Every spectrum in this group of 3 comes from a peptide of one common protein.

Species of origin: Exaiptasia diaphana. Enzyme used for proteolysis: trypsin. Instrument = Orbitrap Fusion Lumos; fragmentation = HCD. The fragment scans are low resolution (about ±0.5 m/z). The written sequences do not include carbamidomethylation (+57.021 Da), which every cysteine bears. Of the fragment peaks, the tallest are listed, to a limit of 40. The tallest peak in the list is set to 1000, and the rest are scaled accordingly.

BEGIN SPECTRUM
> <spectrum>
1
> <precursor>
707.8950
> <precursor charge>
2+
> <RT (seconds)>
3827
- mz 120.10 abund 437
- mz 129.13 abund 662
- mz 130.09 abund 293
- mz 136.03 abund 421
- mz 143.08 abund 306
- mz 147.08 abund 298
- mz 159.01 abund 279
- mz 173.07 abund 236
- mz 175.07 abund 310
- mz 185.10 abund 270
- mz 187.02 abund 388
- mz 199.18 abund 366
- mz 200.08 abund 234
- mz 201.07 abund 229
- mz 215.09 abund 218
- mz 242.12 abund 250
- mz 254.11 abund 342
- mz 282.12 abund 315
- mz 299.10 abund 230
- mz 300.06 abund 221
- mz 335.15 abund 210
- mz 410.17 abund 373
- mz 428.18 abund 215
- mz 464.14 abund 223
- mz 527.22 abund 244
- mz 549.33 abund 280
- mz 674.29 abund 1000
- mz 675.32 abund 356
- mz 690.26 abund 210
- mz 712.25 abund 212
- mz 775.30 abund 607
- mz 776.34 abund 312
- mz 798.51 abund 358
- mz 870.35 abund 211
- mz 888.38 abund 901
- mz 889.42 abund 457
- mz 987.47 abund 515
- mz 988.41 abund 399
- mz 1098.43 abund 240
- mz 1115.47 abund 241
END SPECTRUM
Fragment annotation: 147.08 is y1 +K; 335.15 is y3 +TS; 464.14 is y4 +E; 674.29 is y6 +PL; 775.30 is y7 +T; 888.38 is y8 +L; 987.47 is y9 +V; 1115.47 is y10 +Q; 187.02 is b2 +EG; 300.06 is b3 +I; 428.18 is b4 +Q; 527.22 is b5 +V; 870.35 is y8-H2O; 1098.43 is y10-NH3; 549.33 is y10-H2O^2; 282.12 is b3-H2O; 410.17 is b4-H2O; 159.01 is a2; 675.32 is y6 iso1; 776.34 is y7 iso1; 889.42 is y8 iso1; 988.41 is y9 iso1
Proposed sequence: EGIQVLTPLETSK (secure)

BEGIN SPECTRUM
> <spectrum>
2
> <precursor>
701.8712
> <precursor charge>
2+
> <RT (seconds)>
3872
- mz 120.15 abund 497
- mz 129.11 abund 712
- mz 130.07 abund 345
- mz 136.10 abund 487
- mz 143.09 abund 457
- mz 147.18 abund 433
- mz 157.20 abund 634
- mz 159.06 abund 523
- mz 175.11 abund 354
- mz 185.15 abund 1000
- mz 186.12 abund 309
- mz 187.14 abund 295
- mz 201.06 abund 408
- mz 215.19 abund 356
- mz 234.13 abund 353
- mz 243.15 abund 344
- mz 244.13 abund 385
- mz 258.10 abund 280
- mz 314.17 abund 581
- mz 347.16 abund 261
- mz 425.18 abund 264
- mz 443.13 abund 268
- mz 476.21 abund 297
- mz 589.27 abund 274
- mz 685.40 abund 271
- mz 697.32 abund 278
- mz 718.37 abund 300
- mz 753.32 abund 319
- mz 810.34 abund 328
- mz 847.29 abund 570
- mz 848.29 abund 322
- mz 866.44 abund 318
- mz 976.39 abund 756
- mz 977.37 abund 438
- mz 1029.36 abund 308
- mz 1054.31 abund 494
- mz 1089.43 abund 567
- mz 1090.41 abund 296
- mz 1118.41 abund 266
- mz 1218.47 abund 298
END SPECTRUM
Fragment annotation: 147.18 is y1 +K; 347.16 is y3 +TV; 476.21 is y4 +E; 589.27 is y5 +L; 718.37 is y6 +E; 847.29 is y7 +E; 976.39 is y8 +E; 1089.43 is y9 +L; 1218.47 is y10 +E; 185.15 is b2 +IA; 314.17 is b3 +E; 685.40 is b6 +LEE; 129.11 is y1-H2O; 157.20 is a2; 848.29 is y7 iso1; 977.37 is y8 iso1; 1090.41 is y9 iso1
Proposed sequence: IAELEEELETVK (secure)

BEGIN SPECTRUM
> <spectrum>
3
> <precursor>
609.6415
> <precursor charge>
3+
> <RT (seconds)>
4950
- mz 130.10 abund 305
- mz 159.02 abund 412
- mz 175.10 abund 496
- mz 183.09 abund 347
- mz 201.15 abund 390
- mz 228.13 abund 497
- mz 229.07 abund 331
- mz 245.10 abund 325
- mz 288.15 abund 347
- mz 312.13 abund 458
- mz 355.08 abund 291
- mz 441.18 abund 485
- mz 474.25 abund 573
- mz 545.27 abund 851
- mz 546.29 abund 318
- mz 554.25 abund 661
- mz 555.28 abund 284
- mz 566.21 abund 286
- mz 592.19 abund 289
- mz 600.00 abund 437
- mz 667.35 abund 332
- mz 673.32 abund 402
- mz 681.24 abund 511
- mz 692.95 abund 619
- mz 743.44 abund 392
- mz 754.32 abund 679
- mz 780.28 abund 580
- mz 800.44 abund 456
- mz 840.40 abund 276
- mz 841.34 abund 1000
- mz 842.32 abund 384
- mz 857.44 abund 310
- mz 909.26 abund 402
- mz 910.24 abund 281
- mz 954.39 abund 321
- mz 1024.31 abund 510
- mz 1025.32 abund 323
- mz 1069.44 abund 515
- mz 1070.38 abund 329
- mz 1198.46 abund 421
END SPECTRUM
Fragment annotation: 175.10 is y1 +R; 312.13 is y2 +H; 441.18 is y3 +E; 554.25 is y4 +L; 667.35 is y5 +L; 754.32 is y6 +S; 841.34 is y7 +S; 954.39 is y8 +L; 1069.44 is y9 +D; 1198.46 is y10 +E; 600.00 is y10^2; 692.95 is y11^2 +W; 743.44 is y12^2 +T; 800.44 is y13^2 +N; 857.44 is y14^2 +N; 228.13 is b2 +LN; 566.21 is y14-H2O^3 or y14-NH3^3; 159.02 is immonium W; 555.28 is y4 iso1; 842.32 is y7 iso1; 1070.38 is y9 iso1
Proposed sequence: LNNTWEDLSSLLEHR (secure)

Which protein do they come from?
Dystrophin (A0A913YBN7).